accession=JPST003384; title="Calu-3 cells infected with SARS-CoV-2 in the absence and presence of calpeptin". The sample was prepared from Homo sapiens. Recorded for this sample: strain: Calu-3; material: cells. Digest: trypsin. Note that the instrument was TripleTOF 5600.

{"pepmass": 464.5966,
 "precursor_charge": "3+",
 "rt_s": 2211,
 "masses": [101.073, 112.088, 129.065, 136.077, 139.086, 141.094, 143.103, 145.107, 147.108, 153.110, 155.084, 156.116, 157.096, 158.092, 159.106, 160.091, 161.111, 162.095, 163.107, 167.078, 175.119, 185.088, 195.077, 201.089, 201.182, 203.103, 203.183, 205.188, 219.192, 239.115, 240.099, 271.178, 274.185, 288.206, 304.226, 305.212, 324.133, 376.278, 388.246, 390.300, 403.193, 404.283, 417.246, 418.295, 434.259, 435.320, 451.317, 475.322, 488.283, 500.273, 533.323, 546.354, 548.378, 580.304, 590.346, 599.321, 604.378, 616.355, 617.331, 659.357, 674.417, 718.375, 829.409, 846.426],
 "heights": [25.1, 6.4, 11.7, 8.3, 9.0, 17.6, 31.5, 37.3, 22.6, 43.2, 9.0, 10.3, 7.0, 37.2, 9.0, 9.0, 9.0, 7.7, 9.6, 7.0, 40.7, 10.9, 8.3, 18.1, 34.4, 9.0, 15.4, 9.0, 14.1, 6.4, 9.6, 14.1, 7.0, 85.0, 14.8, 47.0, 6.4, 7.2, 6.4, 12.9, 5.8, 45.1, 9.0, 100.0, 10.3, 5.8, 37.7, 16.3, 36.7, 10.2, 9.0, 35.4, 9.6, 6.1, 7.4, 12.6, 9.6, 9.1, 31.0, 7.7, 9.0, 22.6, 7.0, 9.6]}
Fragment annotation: immonium R-NH3 112.088; y_1-NH3 158.092; y_1 175.119; y_2-NH3 271.178; y_2 288.206; whole tag 305.212; a_1 390.300; y_3 417.246; b_1 418.295; y_4 488.283; b_2 546.354; y_5-H2O 599.321; y_5 617.331; b_3 674.417; y_6 718.375; y_7-NH3 829.409; y_7 846.426
Putative peptide: (+304.21)-LQQTEAELR [confident]
Formula: C52[13C]7H102N17[15N]O20
Precursor error: -3.1 ppm
Explained intensity: 44%
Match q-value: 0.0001
From protein: Valine--tRNA ligase (VARS1, P26640)
Taxon: Homo sapiens
Observed mass: 1390.768 Da